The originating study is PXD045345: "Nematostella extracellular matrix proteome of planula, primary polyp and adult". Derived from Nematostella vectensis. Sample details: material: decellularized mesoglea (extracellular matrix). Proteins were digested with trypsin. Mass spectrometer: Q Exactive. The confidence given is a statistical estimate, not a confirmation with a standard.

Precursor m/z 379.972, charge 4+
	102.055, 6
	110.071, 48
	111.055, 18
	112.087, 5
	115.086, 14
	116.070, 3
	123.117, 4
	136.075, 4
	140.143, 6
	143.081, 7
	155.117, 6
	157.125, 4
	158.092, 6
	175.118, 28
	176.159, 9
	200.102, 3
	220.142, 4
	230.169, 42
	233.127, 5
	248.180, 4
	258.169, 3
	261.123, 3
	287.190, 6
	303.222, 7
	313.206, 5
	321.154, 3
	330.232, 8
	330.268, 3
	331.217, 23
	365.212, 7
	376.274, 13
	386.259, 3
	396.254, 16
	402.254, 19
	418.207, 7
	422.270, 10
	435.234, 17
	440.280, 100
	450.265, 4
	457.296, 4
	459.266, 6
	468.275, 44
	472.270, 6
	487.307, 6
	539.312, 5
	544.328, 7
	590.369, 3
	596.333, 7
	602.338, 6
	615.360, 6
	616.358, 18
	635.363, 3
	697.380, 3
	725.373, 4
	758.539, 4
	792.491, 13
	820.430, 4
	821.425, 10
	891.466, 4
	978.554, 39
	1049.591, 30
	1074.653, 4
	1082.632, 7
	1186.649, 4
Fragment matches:
y1 +R: 175.118
y3 +PY: 435.234
y4 +K[+229.1629]: 792.491
y6 +GE: 978.554
y7 +A: 1049.591
y8 +H: 1186.649
b1 +[+229.1629]-T: 331.217
b2 +H: 468.275
b3 +A: 539.312
b4 +G: 596.333
b5 +E: 725.373
b6 +K[+229.1629]: 1082.632
y1-NH3: 158.092
y2-NH3: 321.154
y3-NH3: 418.207
b2-H2O: 450.265
a1: 303.222
a2: 440.280
a5: 697.380
int. PY-CO: 233.127
int. PY: 261.123
int. EK[+229.1629]: 487.307
int. GEK[+229.1629]: 544.328
int. AGEK[+229.1629]: 615.360
E immonium: 102.055
H immonium: 110.071
R-NH3 immonium: 112.087
Y immonium: 136.075
cleaved tag: 230.169
Assignment: [+229.1629]-THAGEK[+229.1629]PYR - near certain, 99%
PTMs: a TMT 6/10/11-plex tag on the N-terminus and a TMT 6/10/11-plex tag on K6; Calculated mass: 1515.8564 Da; Share of listed intensity explained: 66%; Bond coverage: 7 of 8; Protein match: C2H2-type domain-containing protein (NEMVEDRAFT_v1g185507, A7S4C2); Position in protein: 552-560; Protein's organism: Nematostella vectensis; Residues the ladder does not order: P7-Y8